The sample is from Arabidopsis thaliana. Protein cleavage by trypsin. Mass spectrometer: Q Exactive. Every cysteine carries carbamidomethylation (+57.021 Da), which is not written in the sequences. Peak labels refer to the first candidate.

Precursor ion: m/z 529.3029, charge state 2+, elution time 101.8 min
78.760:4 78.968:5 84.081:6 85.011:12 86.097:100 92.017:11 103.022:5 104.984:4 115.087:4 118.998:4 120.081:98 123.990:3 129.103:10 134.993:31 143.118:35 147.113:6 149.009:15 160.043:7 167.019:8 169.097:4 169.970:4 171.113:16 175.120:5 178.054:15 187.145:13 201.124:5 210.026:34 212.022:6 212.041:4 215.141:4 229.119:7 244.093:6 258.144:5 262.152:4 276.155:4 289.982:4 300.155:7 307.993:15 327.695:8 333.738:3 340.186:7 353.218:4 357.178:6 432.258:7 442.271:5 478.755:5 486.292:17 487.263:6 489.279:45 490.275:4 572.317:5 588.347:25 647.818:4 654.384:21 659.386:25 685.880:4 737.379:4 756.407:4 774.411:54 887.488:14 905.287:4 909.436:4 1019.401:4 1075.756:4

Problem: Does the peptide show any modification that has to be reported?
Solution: No, none.

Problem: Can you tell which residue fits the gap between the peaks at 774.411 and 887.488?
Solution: Between the peaks lies a gap of 113.077, matching leucine or isoleucine (L/I), for which the residue mass is 113.084.

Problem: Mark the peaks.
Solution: {"y1": 175.120, "y2": 262.152, "y4": 432.258, "y5": 489.279, "y6": 588.347, "y7": 659.386, "y8": 774.411, "y9": 887.488, "b2": 171.113, "y8-H2O": 756.407, "a2": 143.118, "LS internal": 201.124, "ID internal": 229.119, "GLS internal": 258.144, "IDA internal": 300.155, "imm(L/I)": 86.097}

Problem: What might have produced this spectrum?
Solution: GLIDAVGGLSR
P(correct): 99%

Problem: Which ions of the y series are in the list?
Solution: y1, y2, y4, y5, y6, y7, y8 and y9.

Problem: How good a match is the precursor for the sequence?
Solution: The theoretical value, m/z 529.3037, yields a relative error of -1.4 ppm.

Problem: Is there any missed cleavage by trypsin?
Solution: Missed sites: 0.

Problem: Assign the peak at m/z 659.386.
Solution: For m/z 659.386, the assignment is y7: the last 7 residues (AVGGLSR), charge 1+.